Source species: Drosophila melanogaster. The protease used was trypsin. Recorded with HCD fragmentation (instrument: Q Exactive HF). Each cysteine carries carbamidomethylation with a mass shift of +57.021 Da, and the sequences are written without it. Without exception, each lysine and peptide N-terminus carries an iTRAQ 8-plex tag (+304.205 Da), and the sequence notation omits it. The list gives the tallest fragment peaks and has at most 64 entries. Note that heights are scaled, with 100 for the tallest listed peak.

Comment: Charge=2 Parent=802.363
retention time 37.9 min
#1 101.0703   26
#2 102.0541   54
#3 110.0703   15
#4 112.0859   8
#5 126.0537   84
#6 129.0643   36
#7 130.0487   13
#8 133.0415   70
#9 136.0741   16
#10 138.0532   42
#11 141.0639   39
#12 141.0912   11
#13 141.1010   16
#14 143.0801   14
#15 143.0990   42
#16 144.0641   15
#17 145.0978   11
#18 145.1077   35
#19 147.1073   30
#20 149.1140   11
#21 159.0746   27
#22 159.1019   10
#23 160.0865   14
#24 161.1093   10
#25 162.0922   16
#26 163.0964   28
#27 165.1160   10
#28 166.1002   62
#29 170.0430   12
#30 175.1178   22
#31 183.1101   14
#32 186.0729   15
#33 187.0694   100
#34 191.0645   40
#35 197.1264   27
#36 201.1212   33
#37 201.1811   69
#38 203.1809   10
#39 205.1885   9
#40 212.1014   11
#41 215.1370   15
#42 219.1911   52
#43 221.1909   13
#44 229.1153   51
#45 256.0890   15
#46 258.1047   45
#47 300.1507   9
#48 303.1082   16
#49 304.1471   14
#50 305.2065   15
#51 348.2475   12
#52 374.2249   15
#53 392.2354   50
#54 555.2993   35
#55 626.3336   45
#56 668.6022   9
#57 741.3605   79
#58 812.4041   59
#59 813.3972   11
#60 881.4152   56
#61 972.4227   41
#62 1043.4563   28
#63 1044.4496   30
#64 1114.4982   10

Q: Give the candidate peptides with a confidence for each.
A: SYADACAAGELDG - near certain

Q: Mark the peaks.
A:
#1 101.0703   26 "none"
#2 102.0541   54 "E immonium"
#3 110.0703   15 "none"
#4 112.0859   8 "none"
#5 126.0537   84 "none"
#6 129.0643   36 "none"
#7 130.0487   13 "none"
#8 133.0415   70 "C(cam) immonium"
#9 136.0741   16 "Y immonium"
#10 138.0532   42 "none"
#11 141.0639   39 "none"
#12 141.0912   11 "none"
#13 141.1010   16 "none"
#14 143.0801   14 "none"
#15 143.0990   42 "none"
#16 144.0641   15 "none"
#17 145.0978   11 "none"
#18 145.1077   35 "none"
#19 147.1073   30 "none"
#20 149.1140   11 "none"
#21 159.0746   27 "none"
#22 159.1019   10 "none"
#23 160.0865   14 "none"
#24 161.1093   10 "none"
#25 162.0922   16 "none"
#26 163.0964   28 "none"
#27 165.1160   10 "none"
#28 166.1002   62 "none"
#29 170.0430   12 "none"
#30 175.1178   22 "none"
#31 183.1101   14 "none"
#32 186.0729   15 "none"
#33 187.0694   100 "none"
#34 191.0645   40 "y2"
#35 197.1264   27 "none"
#36 201.1212   33 "none"
#37 201.1811   69 "none"
#38 203.1809   10 "none"
#39 205.1885   9 "none"
#40 212.1014   11 "none"
#41 215.1370   15 "none"
#42 219.1911   52 "none"
#43 221.1909   13 "none"
#44 229.1153   51 "none"
#45 256.0890   15 "none"
#46 258.1047   45 "none"
#47 300.1507   9 "none"
#48 303.1082   16 "none"
#49 304.1471   14 "y3"
#50 305.2065   15 "cleaved tag"
#51 348.2475   12 "none"
#52 374.2249   15 "none"
#53 392.2354   50 "b1"
#54 555.2993   35 "b2"
#55 626.3336   45 "b3"
#56 668.6022   9 "none"
#57 741.3605   79 "b4"
#58 812.4041   59 "b5"
#59 813.3972   11 "none"
#60 881.4152   56 "none"
#61 972.4227   41 "b6"
#62 1043.4563   28 "b7"
#63 1044.4496   30 "none"
#64 1114.4982   10 "b8"

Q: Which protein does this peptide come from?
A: T-complex protein 1 subunit alpha (CCT1, P12613), residues 545 to 557.

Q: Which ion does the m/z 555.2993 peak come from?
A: The ion b2 accounts for m/z 555.2993: the first 2 residues (SY), charge 1+.

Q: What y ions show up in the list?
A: y2 and y3.

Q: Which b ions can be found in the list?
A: b1, b2, b3, b4, b5, b6, b7 and b8.